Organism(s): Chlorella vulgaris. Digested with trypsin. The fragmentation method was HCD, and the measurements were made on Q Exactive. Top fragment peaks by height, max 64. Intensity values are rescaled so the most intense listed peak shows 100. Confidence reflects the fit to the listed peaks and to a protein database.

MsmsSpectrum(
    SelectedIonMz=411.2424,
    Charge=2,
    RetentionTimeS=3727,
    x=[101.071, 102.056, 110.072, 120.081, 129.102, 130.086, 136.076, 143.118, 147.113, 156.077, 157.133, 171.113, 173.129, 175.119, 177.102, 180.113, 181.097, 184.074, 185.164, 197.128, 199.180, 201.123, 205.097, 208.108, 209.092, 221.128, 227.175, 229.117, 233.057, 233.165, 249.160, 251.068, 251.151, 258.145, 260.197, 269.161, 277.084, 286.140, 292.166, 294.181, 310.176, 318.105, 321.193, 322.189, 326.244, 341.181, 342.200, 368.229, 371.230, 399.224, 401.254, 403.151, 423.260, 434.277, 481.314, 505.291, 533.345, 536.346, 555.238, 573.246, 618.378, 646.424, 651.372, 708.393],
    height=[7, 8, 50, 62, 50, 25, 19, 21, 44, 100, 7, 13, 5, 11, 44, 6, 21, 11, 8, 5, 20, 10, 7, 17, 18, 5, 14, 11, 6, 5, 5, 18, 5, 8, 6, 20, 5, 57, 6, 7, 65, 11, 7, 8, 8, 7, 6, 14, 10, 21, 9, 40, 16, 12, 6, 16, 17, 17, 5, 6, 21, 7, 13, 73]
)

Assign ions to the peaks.
147.113 y1 | 310.176 y2 | 423.260 y3 | 536.346 y4 | 651.372 y5 | 708.393 y6 | 171.113 b2 | 286.140 b3 | 399.224 b4 | 129.102 y1-H2O | 130.086 y1-NH3 | 292.166 y2-H2O | 143.118 a2 | 258.145 a3 | 371.230 a4 | 342.200 internal DLL | 136.076 Imm-Y

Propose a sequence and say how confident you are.
LGDLLYK
Confidence: 99%
Not ruled out: -

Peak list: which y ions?
y1, y2, y3, y4, y5 and y6.